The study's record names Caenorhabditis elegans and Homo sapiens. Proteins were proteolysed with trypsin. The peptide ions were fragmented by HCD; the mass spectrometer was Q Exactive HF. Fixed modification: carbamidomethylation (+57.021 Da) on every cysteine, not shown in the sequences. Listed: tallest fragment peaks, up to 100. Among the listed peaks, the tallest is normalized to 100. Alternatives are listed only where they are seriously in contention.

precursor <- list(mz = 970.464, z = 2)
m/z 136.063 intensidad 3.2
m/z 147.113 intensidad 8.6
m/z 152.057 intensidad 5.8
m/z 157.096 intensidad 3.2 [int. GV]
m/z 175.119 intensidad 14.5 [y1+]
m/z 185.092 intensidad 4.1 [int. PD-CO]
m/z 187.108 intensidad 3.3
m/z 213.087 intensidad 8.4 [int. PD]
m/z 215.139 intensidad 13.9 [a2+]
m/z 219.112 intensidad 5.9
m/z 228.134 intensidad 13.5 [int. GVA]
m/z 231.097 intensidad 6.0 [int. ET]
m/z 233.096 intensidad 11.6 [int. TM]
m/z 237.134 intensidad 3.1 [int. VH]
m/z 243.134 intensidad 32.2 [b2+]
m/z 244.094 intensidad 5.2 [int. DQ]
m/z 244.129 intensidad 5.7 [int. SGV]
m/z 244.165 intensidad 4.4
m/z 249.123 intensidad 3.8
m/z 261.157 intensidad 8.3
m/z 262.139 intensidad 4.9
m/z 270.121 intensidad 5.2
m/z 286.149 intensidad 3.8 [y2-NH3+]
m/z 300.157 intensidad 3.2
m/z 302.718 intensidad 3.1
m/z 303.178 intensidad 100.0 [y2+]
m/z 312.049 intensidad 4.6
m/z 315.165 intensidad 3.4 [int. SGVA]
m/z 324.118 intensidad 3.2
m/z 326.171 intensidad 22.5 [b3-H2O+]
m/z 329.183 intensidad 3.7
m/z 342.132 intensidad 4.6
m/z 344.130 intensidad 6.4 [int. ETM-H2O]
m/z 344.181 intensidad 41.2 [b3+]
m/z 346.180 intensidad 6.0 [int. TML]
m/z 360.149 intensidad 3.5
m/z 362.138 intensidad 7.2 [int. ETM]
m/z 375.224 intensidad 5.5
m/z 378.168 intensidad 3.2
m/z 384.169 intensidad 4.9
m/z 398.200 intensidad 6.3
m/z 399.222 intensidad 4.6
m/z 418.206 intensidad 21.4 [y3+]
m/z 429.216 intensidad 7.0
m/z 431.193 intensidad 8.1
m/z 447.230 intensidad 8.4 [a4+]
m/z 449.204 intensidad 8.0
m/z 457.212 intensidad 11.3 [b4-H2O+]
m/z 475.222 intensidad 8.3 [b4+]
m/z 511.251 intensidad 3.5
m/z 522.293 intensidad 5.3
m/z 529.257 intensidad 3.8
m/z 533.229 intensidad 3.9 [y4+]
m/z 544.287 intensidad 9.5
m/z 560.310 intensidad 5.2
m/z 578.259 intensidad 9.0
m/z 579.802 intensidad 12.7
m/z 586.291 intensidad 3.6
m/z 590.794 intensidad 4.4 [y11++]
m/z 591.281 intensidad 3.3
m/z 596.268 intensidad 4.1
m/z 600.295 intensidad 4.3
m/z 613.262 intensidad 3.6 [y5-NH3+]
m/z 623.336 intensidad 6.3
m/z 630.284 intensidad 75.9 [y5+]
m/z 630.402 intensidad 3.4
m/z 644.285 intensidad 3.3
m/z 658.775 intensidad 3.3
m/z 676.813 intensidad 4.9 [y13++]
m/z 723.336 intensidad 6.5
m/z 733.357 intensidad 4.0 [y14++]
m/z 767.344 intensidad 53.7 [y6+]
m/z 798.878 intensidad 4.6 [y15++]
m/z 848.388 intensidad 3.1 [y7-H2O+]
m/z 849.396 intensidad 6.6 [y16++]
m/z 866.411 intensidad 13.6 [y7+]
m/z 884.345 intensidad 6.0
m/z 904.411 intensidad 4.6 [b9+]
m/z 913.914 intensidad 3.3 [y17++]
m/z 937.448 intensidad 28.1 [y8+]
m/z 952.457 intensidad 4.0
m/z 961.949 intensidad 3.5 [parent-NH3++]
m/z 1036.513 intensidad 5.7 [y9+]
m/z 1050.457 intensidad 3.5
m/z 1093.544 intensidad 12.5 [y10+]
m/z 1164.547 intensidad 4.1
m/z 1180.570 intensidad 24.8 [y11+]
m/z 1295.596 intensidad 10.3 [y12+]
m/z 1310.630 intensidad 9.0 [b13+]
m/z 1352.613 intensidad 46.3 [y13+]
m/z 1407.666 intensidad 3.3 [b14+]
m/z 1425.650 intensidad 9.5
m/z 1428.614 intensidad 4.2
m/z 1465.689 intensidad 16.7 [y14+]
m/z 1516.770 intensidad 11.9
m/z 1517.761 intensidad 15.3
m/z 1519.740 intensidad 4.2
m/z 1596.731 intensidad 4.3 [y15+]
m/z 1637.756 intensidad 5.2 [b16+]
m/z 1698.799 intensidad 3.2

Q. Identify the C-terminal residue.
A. Arginine, i.e. R.

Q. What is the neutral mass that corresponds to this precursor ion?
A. With 1.00728 as the proton mass, (m/z − 1.00728) × 2 = 1938.913 Da.

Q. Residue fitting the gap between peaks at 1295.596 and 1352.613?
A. The gap is 57.017, which matches glycine (G), residue mass 57.021.

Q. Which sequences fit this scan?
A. IETMLGDSGVAVHPDDQR, 0.99

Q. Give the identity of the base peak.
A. m/z 303.178 is assigned as y2+, that is, the last 2 residues (QR), charge 1+.

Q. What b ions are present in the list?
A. b2, b3, b4, b9, b13, b14 and b16.

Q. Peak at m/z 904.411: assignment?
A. m/z 904.411 = b9+; the first 9 residues (IETMLGDSG), charge 1+.

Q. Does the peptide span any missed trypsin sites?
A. None present.